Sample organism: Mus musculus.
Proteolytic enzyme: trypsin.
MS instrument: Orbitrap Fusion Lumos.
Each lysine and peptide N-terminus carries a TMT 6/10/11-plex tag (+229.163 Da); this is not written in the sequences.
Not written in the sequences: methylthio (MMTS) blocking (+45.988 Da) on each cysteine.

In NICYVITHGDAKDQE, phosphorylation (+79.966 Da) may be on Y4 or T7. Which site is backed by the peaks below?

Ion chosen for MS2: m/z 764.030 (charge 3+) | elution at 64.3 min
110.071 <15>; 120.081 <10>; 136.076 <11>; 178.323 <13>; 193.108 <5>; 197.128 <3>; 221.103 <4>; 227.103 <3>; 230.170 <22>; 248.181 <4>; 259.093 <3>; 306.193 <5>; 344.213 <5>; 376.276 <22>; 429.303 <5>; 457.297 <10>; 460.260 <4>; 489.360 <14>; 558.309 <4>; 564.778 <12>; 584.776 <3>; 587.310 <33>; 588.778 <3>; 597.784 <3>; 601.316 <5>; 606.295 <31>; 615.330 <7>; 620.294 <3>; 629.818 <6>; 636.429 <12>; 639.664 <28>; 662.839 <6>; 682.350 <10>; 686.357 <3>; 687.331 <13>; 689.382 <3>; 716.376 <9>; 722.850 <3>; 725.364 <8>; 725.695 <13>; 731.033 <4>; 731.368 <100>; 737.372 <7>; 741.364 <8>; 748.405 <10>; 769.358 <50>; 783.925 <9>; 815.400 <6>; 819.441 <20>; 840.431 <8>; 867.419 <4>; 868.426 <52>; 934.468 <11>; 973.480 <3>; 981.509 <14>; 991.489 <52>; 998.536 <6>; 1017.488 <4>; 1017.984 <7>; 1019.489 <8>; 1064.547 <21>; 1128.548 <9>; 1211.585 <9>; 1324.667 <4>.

Placement on T7 fits b4 at 769.358, b5 at 868.426 and b6 at 981.509; placement on Y4 does not. So it is T7: NICYVIT[Phospho]HGDAKDQE.

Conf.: secure
Fragment assignments:
  731.368 p-H3PO4^3+
  868.426 b5
  991.489 y7
  769.358 b4
  606.295 b3
  230.170 cleaved tag
  1064.547 b7-H3PO4
  819.441 y5
  110.071 imm H
  981.509 b6
  687.331 b10-H3PO4^2+
  564.778 y8^2+
  136.076 imm Y
  934.468 y6
  457.297 b2
  748.405 y4
  1211.585 y9-H3PO4
  1128.548 y8
  741.364 a4
  840.431 a5
  629.818 b9-H3PO4^2+
  662.839 y10-H3PO4^2+
  344.213 b1
  429.303 a2
  1324.667 y10-H3PO4
  722.850 b11-H3PO4^2+
  259.093 y2-NH3
  973.480 y7-H2O